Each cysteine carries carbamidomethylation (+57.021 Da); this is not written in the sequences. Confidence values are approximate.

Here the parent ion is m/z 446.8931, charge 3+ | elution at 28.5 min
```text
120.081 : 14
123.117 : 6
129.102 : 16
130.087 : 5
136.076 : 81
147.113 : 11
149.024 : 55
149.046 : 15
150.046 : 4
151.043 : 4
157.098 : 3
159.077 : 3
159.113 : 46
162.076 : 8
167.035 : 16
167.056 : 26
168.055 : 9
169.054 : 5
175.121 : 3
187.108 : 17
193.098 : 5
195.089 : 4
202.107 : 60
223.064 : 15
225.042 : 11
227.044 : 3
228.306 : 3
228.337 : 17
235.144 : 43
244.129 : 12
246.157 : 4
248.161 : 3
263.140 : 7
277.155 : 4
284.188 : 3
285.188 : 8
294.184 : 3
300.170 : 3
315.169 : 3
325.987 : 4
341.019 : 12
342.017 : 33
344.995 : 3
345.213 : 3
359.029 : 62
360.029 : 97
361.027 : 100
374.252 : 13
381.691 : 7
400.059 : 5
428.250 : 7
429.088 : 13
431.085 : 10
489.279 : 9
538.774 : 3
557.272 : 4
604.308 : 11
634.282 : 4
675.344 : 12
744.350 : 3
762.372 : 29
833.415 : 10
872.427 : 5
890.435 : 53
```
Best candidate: YVSVGASADDARK
Certainty: 99%
Could also be: none found
Modifications: none
Chemical formula: C56H91N17O21
Calculated mass: 1337.6575 Da
Share of listed intensity explained: 31%
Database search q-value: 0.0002
Species: Kingella kingae
Neutral mass: 1337.657 Da
Order not shown by the fragments: Y1-V2, S3-V4, A11-R12
Interpreted peaks:
129.102 y(1)-H2O
130.087 y(1)-NH3
136.076 imm Y
147.113 y(1)
235.144 a(2)
244.129 int(SVG)
263.140 b(2)
315.169 int(SVGA)
374.252 y(3)
381.691 y(7)(2+)
489.279 y(4)
538.774 y(11)(2+)
604.308 y(5)
675.344 y(6)
762.372 y(7)
833.415 y(8)
872.427 y(9)-H2O
890.435 y(9)

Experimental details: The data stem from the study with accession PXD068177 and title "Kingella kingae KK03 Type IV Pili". Source organism: Kingella kingae PYKK081. Sample conditions: strain: KK03; genotype: wild type; material: purified type IV pili; medium: chocolate agar. The proteins were cleaved with trypsin. MS/MS acquired on Orbitrap Exploris 480.